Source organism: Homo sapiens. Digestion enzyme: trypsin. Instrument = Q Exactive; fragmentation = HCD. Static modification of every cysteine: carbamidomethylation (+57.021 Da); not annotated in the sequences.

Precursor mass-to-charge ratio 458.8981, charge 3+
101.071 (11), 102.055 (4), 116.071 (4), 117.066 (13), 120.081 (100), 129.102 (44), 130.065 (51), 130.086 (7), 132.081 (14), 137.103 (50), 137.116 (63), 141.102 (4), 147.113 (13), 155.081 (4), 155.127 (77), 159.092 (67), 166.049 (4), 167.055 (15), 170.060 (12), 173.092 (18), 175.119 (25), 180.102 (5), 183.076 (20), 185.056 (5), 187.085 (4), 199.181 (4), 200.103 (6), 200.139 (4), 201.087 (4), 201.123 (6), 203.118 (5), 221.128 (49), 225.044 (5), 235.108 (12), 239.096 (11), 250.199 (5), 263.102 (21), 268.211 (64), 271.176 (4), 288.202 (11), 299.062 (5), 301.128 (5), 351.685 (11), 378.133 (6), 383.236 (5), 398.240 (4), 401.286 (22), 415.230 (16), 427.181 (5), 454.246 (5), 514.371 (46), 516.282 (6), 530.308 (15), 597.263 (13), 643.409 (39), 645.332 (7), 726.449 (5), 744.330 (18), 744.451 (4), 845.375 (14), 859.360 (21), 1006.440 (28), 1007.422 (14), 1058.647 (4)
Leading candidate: TFR[+10.0083]EWDFDLK[+8.0142] (near certain)
Formula: C52[13C]12H89N9[15N]6O18
Calculated mass: 1373.6735 Da
Bonds covered: 6 of 9
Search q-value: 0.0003
From protein: Translation machinery-associated protein 16 (TMA16, Q96EY4)
Location: 142-151
Order taken from the database: T1-R3, E4-W5
Peaks accounted for: imm(F) = 120.081; y1 = 155.127; imm(W) = 159.092; y2 = 268.211; y1-H2O = 137.116; a2 = 221.128; b3 = 415.230; y4 = 530.308; b6 = 845.375; int. R[+10.0083]EWD = 597.263; y5 = 645.332; y3 = 383.236; y2-H2O = 250.199; imm(E) = 102.055